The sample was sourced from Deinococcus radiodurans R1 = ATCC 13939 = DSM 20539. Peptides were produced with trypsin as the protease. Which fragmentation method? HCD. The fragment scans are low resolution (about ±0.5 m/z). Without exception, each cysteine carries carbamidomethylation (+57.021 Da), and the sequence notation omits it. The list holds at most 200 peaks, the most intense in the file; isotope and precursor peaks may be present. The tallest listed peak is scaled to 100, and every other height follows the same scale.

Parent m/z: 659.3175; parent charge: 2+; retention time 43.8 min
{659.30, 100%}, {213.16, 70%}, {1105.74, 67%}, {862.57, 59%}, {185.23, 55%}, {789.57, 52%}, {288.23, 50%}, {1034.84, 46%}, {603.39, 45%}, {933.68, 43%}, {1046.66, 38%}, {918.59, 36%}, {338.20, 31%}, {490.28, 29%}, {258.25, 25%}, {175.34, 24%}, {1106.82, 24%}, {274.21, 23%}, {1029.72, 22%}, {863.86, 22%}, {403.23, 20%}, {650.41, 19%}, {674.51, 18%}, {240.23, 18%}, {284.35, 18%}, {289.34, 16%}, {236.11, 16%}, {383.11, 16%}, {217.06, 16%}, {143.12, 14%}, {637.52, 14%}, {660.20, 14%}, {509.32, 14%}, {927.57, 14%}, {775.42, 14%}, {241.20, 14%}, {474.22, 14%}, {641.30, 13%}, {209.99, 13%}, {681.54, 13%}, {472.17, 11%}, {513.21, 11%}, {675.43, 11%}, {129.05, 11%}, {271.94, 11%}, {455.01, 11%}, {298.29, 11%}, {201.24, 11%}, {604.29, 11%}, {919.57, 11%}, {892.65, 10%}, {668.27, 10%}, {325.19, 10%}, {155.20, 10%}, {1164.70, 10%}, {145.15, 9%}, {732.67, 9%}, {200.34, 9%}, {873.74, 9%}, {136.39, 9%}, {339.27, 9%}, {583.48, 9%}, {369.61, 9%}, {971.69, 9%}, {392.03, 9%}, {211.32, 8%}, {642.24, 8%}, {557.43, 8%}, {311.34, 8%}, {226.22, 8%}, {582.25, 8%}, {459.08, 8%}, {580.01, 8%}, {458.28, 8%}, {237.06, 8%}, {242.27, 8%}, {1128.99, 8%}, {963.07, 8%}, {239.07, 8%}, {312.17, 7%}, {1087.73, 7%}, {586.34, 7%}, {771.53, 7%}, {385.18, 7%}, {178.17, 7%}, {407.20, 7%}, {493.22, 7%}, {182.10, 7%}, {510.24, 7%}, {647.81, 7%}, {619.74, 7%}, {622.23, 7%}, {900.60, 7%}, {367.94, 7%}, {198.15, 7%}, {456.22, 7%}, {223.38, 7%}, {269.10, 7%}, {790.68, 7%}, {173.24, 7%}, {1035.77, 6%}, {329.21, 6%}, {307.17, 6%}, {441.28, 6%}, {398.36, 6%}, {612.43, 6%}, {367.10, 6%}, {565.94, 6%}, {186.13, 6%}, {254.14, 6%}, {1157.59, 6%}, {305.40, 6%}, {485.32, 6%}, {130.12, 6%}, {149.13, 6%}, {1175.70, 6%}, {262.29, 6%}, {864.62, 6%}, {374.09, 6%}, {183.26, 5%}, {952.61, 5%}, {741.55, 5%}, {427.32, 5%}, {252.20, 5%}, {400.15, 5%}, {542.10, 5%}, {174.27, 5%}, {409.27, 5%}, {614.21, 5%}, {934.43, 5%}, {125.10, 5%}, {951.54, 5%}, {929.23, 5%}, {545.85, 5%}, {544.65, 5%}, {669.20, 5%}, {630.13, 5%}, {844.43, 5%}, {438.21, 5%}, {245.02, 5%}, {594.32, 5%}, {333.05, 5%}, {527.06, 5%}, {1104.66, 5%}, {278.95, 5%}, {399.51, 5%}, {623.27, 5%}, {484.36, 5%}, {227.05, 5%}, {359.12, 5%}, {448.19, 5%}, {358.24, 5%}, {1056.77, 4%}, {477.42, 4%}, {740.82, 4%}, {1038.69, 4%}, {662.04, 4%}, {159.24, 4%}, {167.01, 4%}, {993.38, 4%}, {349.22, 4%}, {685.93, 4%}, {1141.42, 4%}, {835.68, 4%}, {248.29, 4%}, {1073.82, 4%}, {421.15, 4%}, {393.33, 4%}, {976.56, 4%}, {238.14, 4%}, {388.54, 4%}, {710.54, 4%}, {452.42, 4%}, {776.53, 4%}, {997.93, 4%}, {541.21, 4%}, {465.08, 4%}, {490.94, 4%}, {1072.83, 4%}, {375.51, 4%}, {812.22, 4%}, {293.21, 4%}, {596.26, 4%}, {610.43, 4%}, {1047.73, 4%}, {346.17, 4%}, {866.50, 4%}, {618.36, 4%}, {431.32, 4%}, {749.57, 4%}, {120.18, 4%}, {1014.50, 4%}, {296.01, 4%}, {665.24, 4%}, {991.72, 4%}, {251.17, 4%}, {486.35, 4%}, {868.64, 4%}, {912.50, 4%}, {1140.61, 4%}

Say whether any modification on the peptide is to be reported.
None.

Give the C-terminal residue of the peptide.
Arginine (R).

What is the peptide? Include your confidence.
AAEQEGELSDIR (0.99)

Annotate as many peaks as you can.
125.10 b2-H2O
143.12 b2
175.34 y1
254.14 b3-H2O
288.23 y2
383.11 b4-NH3
400.15 b4
403.23 y3
490.28 y4
586.34 b6
603.39 y5
604.29 y5 13C
650.41 precursor-H2O(2+)
789.57 y7
790.68 y7 13C
918.59 y8
919.57 y8 13C
1046.66 y9
1047.73 y9 13C
1175.70 y10

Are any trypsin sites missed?
Zero missed sites.